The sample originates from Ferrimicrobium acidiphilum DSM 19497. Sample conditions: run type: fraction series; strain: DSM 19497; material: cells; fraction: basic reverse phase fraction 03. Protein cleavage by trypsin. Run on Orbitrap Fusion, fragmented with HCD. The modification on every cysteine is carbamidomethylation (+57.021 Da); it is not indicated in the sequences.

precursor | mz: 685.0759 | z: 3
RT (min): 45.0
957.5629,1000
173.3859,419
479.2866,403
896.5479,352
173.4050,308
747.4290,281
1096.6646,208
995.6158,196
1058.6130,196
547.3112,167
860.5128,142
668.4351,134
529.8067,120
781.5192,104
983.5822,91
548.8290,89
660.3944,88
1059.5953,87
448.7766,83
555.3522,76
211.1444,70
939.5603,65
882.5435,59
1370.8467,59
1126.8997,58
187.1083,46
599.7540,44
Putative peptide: VKDVLLLDVTPLSLGIETK
Estimated confidence: almost certain, 99%
Mods: none
Precursor mass error: -1.1 ppm
Share of listed intensity explained: 75%
Bonds covered: 10 of 18
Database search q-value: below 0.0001
Protein match: Chaperone protein DnaK (dnaK, A0A0D8FY77)
Neutral mass: 2052.206 Da
Peptide ends: one end was not made by the enzyme
Residues the ladder does not order: V1-L5, G15-K19
Marked peaks: 211.1444 b2-NH3, 448.7766 b8²⁺, 479.2866 y9²⁺, 529.8067 y10²⁺, 547.3112 y5, 555.3522 b5, 660.3944 y6, 668.4351 b6, 747.4290 y7, 781.5192 b7, 860.5128 y8, 896.5479 b8, 939.5603 y9-H2O, 957.5629 y9, 995.6158 b9, 1058.6130 y10, 1096.6646 b10